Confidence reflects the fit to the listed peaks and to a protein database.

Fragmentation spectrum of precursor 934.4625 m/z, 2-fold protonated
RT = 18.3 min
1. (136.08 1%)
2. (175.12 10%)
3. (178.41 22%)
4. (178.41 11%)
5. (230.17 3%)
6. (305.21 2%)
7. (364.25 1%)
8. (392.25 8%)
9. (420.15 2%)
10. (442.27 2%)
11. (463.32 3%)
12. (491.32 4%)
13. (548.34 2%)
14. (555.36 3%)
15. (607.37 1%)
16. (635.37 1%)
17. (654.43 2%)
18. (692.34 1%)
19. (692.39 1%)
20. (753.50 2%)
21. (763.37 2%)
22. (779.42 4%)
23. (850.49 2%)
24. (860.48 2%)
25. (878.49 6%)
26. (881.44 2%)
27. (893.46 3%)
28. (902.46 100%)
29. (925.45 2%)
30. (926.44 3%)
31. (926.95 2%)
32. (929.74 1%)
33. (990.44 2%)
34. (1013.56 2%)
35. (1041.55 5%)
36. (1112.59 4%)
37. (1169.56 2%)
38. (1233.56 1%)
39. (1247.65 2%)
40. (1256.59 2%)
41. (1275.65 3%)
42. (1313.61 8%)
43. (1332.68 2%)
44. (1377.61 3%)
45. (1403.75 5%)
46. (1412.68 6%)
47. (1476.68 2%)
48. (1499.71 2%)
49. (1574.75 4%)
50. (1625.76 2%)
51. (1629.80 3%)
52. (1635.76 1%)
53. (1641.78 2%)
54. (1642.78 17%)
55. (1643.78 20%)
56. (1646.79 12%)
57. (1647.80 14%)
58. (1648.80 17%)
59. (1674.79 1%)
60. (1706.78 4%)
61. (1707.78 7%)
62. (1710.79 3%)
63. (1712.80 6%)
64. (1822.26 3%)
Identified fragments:
y1	175.12
y8	990.44
y11	1233.56
y13	1377.61
y14	1476.68
b1	392.25
b2	491.32
b3	548.34
b4	635.37
b5	692.39
b6	779.42
b7	878.49
b8	1041.55
b9	1112.59
b10	1275.65
b11	1332.68
y3-NH3	420.15
y6-CH4SO	692.34
y7-CH4SO	763.37
y8-CH4SO	926.44
y11-CH4SO	1169.56
y12-CH4SO	1256.59
y13-CH4SO	1313.61
y14-CH4SO	1412.68
b7-H2O	860.48
b14-CH4SO	1629.80
a1	364.25
a2	463.32
a4	607.37
a7	850.49
a8	1013.56
a10	1247.65
parent-CH4SO 2+	902.46
parent-H2O 2+	925.45
imm Y	136.08
intact tag	305.21
Possible identities:
#1 (+304.21)-SVGSGSVYAYGVM(+15.99)DR | confident
Elemental formula: C74[13C]7H127N19[15N]2O27S
Theoretical neutral mass: 1866.9107 Da
Precursor mass error: -0.1 ppm
Intensity explained: 54%
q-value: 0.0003
From protein: Proteasome subunit beta type-5 (PSMB5, P28074)
Species: Homo sapiens
Termini: one end was not made by the enzyme

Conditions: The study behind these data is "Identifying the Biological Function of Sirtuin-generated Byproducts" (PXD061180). Source organism: Homo sapiens. Experimental condition: strain: HCT116; material: cell lysate; extract: soluble fraction after 48-58 °C heat gradient; multiplexed treatments: water control, O-acetyl-ADP-ribose, ADP-ribose, nicotinamide, NAD, AMP (1 mM each). The proteins had been digested by trypsin. Which instrument and fragmentation? Orbitrap Fusion Lumos and HCD.